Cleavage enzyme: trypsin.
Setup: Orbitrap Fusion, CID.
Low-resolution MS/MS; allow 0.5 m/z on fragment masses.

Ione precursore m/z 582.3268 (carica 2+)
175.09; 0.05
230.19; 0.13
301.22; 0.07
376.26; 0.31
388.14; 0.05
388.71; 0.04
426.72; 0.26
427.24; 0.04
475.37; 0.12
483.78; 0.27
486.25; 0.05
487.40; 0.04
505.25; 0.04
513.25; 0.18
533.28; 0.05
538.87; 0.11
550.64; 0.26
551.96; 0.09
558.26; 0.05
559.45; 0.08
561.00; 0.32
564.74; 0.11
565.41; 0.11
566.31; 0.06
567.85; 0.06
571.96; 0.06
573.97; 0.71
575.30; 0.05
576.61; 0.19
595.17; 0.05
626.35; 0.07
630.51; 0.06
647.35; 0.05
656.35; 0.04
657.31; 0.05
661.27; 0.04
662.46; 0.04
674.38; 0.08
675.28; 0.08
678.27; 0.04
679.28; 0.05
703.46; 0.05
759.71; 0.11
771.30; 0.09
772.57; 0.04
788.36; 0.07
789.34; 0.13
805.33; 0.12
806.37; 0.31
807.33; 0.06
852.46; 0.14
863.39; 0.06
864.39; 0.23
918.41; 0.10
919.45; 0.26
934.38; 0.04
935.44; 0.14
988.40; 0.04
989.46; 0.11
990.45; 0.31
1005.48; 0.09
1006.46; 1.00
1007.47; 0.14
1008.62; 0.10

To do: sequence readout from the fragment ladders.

Neutral precursor mass: 1162.639 Da, from m/z 582.3268 at charge 2+.

Here is the y series, read from the C-terminus and starting from water plus a proton (19.018):
y1 175.09: +156.07 = R
y? 678.27: +503.18 = an open gap
y? 806.37: +128.10 = Q
y? 863.39: +57.02 = G
MH+ - last y ion: 300.26 = A with the terminal +229.16

Starting from a proton (1.007), the b series reads from the N-terminus:
b1 301.22: +300.21 = A with the terminal +229.16
b3 486.25: +185.03 = possibly A + N, or G + Q (order not shown)
b5 674.38: +188.13 = possibly G + M, or S + T (order not shown)
b6 805.33: +130.95 = M
b7 918.41: +113.08 = L/I
b8 989.46: +71.05 = A
Taking water and the last b ion from MH+ leaves 156.18 = R

What the steps support is [+229.1629]-AGQ[188.13 Da]MLAR; they leave the rest open. L stands for leucine or isoleucine, which have the same mass.

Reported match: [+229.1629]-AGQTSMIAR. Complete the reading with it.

188.13 Da is TS, whose residues add up to 188.080.
Whole peptide: calculated 1162.633 Da, measured 1162.639.

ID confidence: 99%
Ion assignments: 175.09 y1+ | 301.22 b1+ | 486.25 b3+ | 656.35 b5-H2O+ | 657.31 b5-NH3+ | 661.27 y6-NH3+ | 674.38 b5+ | 678.27 y6+ | 789.34 y7-NH3+ | 805.33 b6+ | 806.37 y7+ | 807.33 y7+ M+1 | 863.39 y8+ | 918.41 b7+ | 989.46 b8+